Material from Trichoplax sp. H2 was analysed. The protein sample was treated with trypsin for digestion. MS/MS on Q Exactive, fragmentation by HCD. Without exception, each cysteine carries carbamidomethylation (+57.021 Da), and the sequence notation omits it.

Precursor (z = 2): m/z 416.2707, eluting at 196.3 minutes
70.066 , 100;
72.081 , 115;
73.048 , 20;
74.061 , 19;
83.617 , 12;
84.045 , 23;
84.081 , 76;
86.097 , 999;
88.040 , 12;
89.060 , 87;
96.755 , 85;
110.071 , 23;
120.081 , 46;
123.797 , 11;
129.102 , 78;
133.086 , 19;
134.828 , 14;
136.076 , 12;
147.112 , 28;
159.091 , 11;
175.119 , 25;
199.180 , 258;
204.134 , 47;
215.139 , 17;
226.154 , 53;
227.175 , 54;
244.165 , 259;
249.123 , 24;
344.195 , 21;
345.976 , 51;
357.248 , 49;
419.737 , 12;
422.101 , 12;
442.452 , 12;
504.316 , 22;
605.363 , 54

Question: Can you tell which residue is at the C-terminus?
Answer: K, that is, lysine.

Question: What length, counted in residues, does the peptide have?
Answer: 7 residues in total.

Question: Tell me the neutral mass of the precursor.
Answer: 830.527 Da, obtained as 2 × (m/z − 1.00728).

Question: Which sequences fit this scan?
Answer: LLTFLPK
ID confidence: firm
Alternatives: none found

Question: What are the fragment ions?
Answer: {"y1": 147.112, "y2": 244.165, "y3": 357.248, "y4": 504.316, "y5": 605.363, "b2": 227.175, "y1-H2O": 129.102, "y2-H2O": 226.154, "a2": 199.180, "LT internal": 215.139, "TF internal": 249.123, "imm. P": 70.066, "imm. T": 74.061, "imm. K-NH3": 84.081, "imm. L/I": 86.097, "imm. F": 120.081}

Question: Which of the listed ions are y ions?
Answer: y1, y2, y3, y4 and y5.

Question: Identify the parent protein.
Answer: Dynactin subunit 1 (TRIADDRAFT_61755, B3SBW0, Trichoplax adhaerens), residues 570 to 576; it is shared, with other genes numbering 3.

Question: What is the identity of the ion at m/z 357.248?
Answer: m/z 357.248 corresponds to y3, i.e. the last 3 residues (LPK), charge 1+.

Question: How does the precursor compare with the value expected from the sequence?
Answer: Taking 416.2706 as the calculated m/z, the error equals +0.3 ppm.